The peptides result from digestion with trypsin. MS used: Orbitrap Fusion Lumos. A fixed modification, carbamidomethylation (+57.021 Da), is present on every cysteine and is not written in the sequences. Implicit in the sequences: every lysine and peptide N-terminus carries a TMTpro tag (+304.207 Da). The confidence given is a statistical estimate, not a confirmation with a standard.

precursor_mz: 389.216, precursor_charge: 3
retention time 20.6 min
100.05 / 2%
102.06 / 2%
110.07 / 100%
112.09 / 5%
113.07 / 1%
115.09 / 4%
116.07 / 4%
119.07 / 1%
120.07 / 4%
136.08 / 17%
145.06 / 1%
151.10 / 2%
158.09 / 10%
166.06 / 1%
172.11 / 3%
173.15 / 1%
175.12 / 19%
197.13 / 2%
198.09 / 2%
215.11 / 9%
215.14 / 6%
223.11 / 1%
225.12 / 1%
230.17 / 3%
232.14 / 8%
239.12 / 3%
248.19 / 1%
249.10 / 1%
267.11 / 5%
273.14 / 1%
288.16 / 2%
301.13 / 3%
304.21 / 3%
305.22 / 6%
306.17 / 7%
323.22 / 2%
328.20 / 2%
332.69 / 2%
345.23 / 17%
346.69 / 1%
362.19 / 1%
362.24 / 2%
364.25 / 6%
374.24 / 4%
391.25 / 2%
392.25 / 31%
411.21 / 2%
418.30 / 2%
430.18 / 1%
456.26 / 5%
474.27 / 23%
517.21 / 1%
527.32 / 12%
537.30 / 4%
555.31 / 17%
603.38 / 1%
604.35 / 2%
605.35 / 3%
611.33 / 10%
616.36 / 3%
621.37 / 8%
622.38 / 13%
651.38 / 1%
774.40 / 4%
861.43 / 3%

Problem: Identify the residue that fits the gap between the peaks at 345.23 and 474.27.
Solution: Difference 129.04, in line with glutamate (E) (residue mass 129.04).

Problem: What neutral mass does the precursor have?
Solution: A neutral mass of 1164.626 Da follows from (m/z − 1.00728) × 3.

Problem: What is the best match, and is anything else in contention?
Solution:
1) SYHEIGR 0.99

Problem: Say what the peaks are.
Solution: imm H 110.07, b1 392.25, y4 474.27, y1 175.12, imm Y 136.08, y3 345.23, b2 555.31, a2 527.32, y1-NH3 158.09, y5 611.33, y2-NH3 215.11, y2 232.14, y5^2+ 306.17, whole tag 305.22, a1 364.25, y4-H2O 456.26, int. HE 267.11, imm R-NH3 112.09, b2-H2O 537.30, y6 774.40, int. HE-CO 239.12, int. YH 301.13, y3-NH3 328.20, b4^2+ 411.21, imm E 102.06, int. YHE 430.18, int. HE-H2O 249.10, int. YH-CO 273.14, b3^2+ 346.69

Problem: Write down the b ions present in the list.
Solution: b1, b2, b3 and b4.

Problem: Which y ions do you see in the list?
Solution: y1, y2, y3, y4, y5 and y6.

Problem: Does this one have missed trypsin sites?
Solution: No missed sites.